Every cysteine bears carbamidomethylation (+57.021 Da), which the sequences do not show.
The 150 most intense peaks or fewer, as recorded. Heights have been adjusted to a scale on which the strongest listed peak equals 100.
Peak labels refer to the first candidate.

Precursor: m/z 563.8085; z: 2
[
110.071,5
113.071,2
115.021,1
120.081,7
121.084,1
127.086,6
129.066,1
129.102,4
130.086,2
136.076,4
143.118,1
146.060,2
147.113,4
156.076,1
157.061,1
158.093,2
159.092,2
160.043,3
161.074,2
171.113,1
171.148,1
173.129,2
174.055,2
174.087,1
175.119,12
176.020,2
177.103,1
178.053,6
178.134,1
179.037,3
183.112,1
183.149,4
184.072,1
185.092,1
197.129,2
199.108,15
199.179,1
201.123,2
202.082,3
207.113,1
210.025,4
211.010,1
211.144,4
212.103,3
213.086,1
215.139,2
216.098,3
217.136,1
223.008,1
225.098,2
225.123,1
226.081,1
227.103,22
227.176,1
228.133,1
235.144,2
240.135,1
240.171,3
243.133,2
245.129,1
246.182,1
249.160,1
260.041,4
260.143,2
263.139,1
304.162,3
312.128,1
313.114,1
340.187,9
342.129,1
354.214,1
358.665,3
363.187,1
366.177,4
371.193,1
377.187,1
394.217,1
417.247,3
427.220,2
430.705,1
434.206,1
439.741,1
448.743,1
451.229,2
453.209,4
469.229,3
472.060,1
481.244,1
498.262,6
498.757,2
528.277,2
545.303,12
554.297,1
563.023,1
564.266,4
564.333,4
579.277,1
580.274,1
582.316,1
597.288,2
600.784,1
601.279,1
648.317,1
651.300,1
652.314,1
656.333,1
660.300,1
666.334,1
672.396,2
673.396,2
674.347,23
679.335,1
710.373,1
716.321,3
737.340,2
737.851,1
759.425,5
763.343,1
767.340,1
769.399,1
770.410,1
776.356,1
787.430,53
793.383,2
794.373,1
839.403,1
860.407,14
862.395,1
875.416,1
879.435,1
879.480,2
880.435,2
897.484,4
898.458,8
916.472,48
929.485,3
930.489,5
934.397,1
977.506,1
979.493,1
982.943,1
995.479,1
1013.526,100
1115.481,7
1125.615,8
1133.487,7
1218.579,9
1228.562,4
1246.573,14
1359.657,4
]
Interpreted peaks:
  175.119 y(1) +R
  304.162 y(2) +E
  417.247 y(3) +L
  545.303 y(4) +Q
  674.347 y(5) +E
  787.430 y(6) +L
  394.217 y(6)^2
  916.472 y(7) +E
  1013.526 y(8) +P
  211.144 b(2) +IP
  340.187 b(3) +E
  582.316 b(5) +LE
  710.373 b(6) +Q
  158.093 y(1)-NH3
  528.277 y(4)-NH3
  656.333 y(5)-H2O
  770.410 y(6)-NH3
  898.458 y(7)-H2O
  498.262 y(8)-H2O^2
  498.757 y(8)-NH3^2
  183.149 a(2)
  199.108 internal PE-CO
  215.139 internal EL-CO
  225.123 internal EL-H2O
  227.103 internal PE
  243.133 internal EL
  371.193 internal LEQ
  469.229 internal PELE
  597.288 internal PELEQ
Match: IPELEQLER
Confidence: confident
Formula: C49H83N13O17
Monoisotopic mass: 1125.6030 Da
Matched intensity: 55%
Backbone bonds with an ion: 8 of 8
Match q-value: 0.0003
Source protein: U3 small nucleolar RNA-associated protein 6 homolog (Utp6, Q8VCY6)
Residues whose order the peaks leave open: none

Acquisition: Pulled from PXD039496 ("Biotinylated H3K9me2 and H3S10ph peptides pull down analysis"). Source organism: Mus musculus. Mouse spermatogonial stem cells were differentiated in vitro for 48 h by co-culture with testicular somatic cells, and lysates were used for pull-down with biotinylated histone H3 peptides. Unmodified H3, H3K9me2 and H3S10ph peptide baits (three replicates each) were compared to identify modification-specific binding proteins. Digestion enzyme: trypsin. Spectrometer: Orbitrap Fusion Lumos. These are deconvoluted peaks, so an ion of higher charge, the precursor included, can appear at its 1+ m/z.